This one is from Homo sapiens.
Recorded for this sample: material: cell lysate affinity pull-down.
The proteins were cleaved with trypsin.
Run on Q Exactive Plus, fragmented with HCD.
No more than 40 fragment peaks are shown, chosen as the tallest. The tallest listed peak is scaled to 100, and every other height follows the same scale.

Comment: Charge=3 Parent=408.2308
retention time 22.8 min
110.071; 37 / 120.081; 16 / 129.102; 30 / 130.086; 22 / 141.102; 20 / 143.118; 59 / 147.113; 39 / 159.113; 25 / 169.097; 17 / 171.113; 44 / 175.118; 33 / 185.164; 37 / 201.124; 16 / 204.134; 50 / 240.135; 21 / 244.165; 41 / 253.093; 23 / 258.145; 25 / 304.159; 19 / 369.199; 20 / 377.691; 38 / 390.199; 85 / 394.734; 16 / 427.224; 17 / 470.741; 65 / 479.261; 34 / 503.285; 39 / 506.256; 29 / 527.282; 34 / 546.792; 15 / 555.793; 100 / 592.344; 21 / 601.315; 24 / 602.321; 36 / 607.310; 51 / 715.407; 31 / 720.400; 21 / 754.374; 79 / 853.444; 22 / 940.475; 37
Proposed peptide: LLHDLQIGE(cam)K (confidence 60%)
Measured neutral mass: 1221.671 Da
Explained peaks:
390.199  y3
503.285  y4
147.113  y1
110.071  imm H
479.261  b4
129.102  y1-H2O
130.086  y1-NH3
240.135  b4++
592.344  b5
720.400  b6
546.792  y9-NH3++